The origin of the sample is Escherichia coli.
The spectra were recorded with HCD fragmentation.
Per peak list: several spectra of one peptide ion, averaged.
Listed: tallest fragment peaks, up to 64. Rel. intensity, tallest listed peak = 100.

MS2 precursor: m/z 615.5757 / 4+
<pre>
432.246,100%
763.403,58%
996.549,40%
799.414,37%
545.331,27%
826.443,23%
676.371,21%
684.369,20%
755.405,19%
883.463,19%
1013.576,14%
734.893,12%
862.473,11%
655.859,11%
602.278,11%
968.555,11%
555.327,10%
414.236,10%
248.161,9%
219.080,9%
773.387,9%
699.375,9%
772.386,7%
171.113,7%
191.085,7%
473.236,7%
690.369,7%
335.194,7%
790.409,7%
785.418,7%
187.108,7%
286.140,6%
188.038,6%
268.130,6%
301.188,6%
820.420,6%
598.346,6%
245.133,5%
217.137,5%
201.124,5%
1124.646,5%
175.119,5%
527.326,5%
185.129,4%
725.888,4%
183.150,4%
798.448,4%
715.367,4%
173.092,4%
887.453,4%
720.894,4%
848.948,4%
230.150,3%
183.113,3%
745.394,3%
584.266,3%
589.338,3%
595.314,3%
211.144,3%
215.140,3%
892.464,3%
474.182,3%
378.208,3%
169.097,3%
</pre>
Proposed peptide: VRDALEAAGLKADSAEVSMIPSTK (near certain)
Elemental formula: C104H179N29O37S
Theoretical neutral mass: 2458.2737 Da
Explained intensity: 84%
Protein match: Probable transcriptional regulatory protein YebC (yebC, P0A8A0)
Protein positions: 182-205
Species: Escherichia coli
Fragment ions:
<pre>
432.246,100% "y4"
763.403,58% "y7"
996.549,40% "b10"
799.414,37% "b16^2+"
545.331,27% "y5"
826.443,23% "b8"
676.371,21% "y6"
684.369,20% "b6"
755.405,19% "b7"
883.463,19% "b9"
1013.576,14% "?"
734.893,12% "b15^2+"
862.473,11% "y8"
655.859,11% "b13^2+"
602.278,11% "?"
968.555,11% "a10"
555.327,10% "b5"
414.236,10% "y4-H2O"
248.161,9% "y2"
219.080,9% "int(SM)"
773.387,9% "?"
699.375,9% "b14^2+"
772.386,7% "?"
171.113,7% "int(GL)"
191.085,7% "int(SM-CO)"
473.236,7% "?"
690.369,7% "b14-H2O^2+"
335.194,7% "y3"
790.409,7% "b16-H2O^2+"
785.418,7% "?"
187.108,7% "int(VS)"
286.140,6% "int(PST)"
188.038,6% "?"
268.130,6% "int(PST-H2O)"
301.188,6% "?"
820.420,6% "?"
598.346,6% "b12^2+"
245.133,5% "int(MI)"
217.137,5% "int(MI-CO)"
201.124,5% "?"
1124.646,5% "b11"
175.119,5% "?"
527.326,5% "a5"
185.129,4% "int(AL)"
725.888,4% "b15-H2O^2+"
183.150,4% "int(IP-CO)"
798.448,4% "a8"
715.367,4% "?"
173.092,4% "?"
887.453,4% "?"
720.894,4% "?"
848.948,4% "b17^2+"
230.150,3% "y2-H2O"
183.113,3% "?"
745.394,3% "y7-H2O"
584.266,3% "?"
589.338,3% "b12-H2O^2+"
595.314,3% "b18^3+"
211.144,3% "int(IP)"
215.140,3% "?"
892.464,3% "b18^2+"
474.182,3% "?"
378.208,3% "b7^2+"
169.097,3% "int(VS-H2O)"
</pre>